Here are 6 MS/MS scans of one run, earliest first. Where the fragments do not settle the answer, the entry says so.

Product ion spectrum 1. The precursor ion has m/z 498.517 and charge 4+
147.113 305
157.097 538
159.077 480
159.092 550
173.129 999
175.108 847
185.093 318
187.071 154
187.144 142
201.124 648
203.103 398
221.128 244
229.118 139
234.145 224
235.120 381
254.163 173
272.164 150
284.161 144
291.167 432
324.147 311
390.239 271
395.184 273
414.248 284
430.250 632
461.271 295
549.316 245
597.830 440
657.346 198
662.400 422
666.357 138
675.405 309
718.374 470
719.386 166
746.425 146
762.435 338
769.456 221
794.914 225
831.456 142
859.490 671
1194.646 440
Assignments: {"147.113": "y1", "234.145": "y2", "291.167": "y3", "390.239": "y4", "461.271": "y5", "675.405": "y7", "762.435": "y8", "859.490": "y9", "430.250": "y9^2+", "1194.646": "y12", "597.830": "y12^2+", "666.357": "y13^2+", "794.914": "y15^2+", "203.103": "b2", "657.346": "y13-H2O^2+", "185.093": "b2-H2O", "175.108": "a2", "157.097": "int VG", "173.129": "int SL-CO", "201.124": "int SL", "235.120": "int HP", "324.147": "int WH", "395.184": "int AWH", "159.092": "imm(W)"}
Proposed sequence: TTSLAWHPTHPSTLAVGSK
Chance of being right: 0.99
Other possibilities: none
Protein match: DNA damage-binding protein 2 (Ddb2, Q99J79) | Position in protein: 114-132

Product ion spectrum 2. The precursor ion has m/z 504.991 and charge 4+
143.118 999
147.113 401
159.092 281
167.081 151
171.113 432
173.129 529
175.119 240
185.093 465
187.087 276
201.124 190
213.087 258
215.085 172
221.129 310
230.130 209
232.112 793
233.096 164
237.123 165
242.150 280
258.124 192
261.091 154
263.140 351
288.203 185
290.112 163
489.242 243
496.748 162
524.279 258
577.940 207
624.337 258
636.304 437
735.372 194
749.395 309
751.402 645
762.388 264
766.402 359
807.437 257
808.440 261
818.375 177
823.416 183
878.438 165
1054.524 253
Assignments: {"147.113": "y1", "1054.524": "y8", "577.940": "y15^3+", "171.113": "b2", "143.118": "a2", "159.092": "imm(W)"}
Proposed sequence: AVDPDGDGHVSWDEYKVK
Chance of being right: 0.60
Other possibilities: another sequence or form (0.40)

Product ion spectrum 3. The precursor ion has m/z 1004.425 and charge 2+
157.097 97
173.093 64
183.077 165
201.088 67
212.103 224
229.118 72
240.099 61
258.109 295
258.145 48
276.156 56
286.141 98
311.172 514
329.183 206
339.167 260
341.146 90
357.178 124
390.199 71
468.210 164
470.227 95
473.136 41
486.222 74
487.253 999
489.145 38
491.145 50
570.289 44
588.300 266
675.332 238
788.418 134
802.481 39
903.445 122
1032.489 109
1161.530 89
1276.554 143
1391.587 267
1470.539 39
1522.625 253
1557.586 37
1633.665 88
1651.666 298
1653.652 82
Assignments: {"276.156": "y2", "390.199": "y3", "487.253": "y4", "588.300": "y5", "675.332": "y6", "788.418": "y7", "903.445": "y8", "1032.489": "y9", "1161.530": "y10", "1276.554": "y11", "1391.587": "y12", "1522.625": "y13", "1651.666": "y14", "201.088": "b2", "258.109": "b3", "357.178": "b4", "486.222": "b5", "258.145": "y2-H2O", "470.227": "y4-NH3", "570.289": "y5-H2O", "1633.665": "y14-H2O", "183.077": "b2-H2O", "240.099": "b3-H2O", "339.167": "b4-H2O", "468.210": "b5-H2O", "173.093": "a2", "329.183": "a4", "157.097": "int GV", "212.103": "int PN", "229.118": "int VE", "286.141": "int GVE", "341.146": "int PNE", "489.145": "int DDEE", "491.145": "int EMDD"}
Proposed sequence: EAGVEMDDEEDLSTPNEK
Chance of being right: 0.99
Other possibilities: none
Protein match: Aspartate--tRNA ligase, cytoplasmic (Dars1, Q922B2) | Position in protein: 357-374

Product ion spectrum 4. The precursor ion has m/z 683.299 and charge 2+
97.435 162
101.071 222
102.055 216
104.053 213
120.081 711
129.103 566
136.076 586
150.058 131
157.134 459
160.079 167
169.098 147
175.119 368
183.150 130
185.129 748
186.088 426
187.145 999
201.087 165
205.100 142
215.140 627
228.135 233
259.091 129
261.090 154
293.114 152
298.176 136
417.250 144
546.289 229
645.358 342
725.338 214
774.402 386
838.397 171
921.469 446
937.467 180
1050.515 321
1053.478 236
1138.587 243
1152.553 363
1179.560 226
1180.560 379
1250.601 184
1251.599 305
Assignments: {"150.058": "y1", "725.338": "y6", "186.088": "b2", "261.090": "y2-NH3", "101.071": "imm(Q)", "102.055": "imm(E)", "104.053": "imm(M)", "136.076": "imm(Y)"}
Proposed sequence: ANYEYYVQGQM
Chance of being right: 0.90
Other possibilities: none
Protein match: Nuclear pore complex protein Nup133 (Nup133, Q8R0G9) | Position in protein: 1145-1155
Probable second peptide in the scan: IAEEFEVELER (2+), giving y1 175.119, b2 185.129, y4 546.289, y5 645.358, y6 774.402, y7 921.469, y8 1050.515, y9 1179.560

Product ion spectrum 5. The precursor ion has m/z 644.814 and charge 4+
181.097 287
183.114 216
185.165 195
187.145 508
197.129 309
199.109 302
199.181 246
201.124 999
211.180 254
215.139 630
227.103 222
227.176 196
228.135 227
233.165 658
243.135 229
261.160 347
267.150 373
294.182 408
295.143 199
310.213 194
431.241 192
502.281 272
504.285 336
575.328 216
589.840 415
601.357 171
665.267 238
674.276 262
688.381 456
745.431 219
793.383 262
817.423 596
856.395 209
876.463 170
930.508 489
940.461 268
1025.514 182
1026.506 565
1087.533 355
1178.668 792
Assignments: {"294.182": "y2", "431.241": "y3", "502.281": "y4", "688.381": "y6", "817.423": "y7", "930.508": "y8", "201.124": "b2", "183.114": "b2-H2O"}
Proposed sequence: SLPEDENKETGMESVIESVAHFK
Chance of being right: 0.90
Other possibilities: none
Protein match: E3 ubiquitin-protein ligase UBR2 (Ubr2, Q6WKZ8) | Position in protein: 799-821

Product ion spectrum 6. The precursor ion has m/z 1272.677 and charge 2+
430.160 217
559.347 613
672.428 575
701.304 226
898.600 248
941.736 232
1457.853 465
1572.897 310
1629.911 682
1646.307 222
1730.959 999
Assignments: {"559.347": "y5", "672.428": "y6", "898.600": "y8", "1457.853": "y14", "1572.897": "y15", "1629.911": "y16", "1730.959": "y17", "701.304": "b7", "430.160": "int AQDD"}
Proposed sequence: VATAQDDITGDGTTSNVLIIGELLK
Chance of being right: 0.90
Other possibilities: none
Protein match: T-complex protein 1 subunit zeta (Cct6a, P80317) | Position in protein: 80-104

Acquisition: Species of origin: Mus musculus. The proteins underwent trypsin digestion. Mass spectrometer: Q Exactive Plus. Fragmentation method: HCD.